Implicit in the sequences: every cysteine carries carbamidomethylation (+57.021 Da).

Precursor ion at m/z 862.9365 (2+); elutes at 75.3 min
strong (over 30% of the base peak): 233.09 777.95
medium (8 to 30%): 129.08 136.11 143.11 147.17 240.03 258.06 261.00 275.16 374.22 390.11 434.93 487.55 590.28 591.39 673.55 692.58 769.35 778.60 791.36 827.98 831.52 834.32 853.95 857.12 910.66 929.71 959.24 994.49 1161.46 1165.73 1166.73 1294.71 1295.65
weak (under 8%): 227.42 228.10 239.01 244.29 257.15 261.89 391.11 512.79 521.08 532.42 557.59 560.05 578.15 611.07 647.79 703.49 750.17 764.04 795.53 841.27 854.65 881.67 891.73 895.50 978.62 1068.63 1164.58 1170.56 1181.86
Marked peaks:
mz,ion
777.95,y13++
1165.73,y10+
1294.71,y11+
136.11,Y immonium
487.55,y4+
831.52,y7+
994.49,y8+
1295.65,y11+ 13C
258.06,y2-NH3+
673.55,y5+
147.17,y1+
1166.73,y10+ 13C
374.22,y3+
853.95,parent-H2O++
143.11,a2+
275.16,y2+
129.08,y1-H2O+
703.49,a7+
647.79,y11++
532.42,a5+
257.15,y2-H2O+
Possible identities:
1. GIPYEGNYSAWLVQK (99%)
Modifications: none
Formula: C81H117N19O23
Calculated mass: 1723.8570 Da
Precursor mass error: +0.9 ppm
Intensity explained: 46%
Bonds covered: 10 of 14
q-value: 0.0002
Protein: Energy-dependent translational throttle protein EttA (ettA, A0A1S1P0Y7)
Residues: 232-246
Taxon: Methylorubrum extorquens
Residues whose order the peaks leave open: G1-I2, P3-Y4, G6-N7, S9-A10

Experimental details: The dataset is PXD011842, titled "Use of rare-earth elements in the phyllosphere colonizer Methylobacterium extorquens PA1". The specimen is from Methylorubrum extorquens PA1. Sample conditions: strain: PA1; material: bacterial cells; setting: in planta (Arabidopsis thaliana phyllosphere). enzyme=trypsin. Precursors were fragmented using HCD; instrument: Orbitrap Fusion. MS2 resolution: low (0.5 m/z tolerance).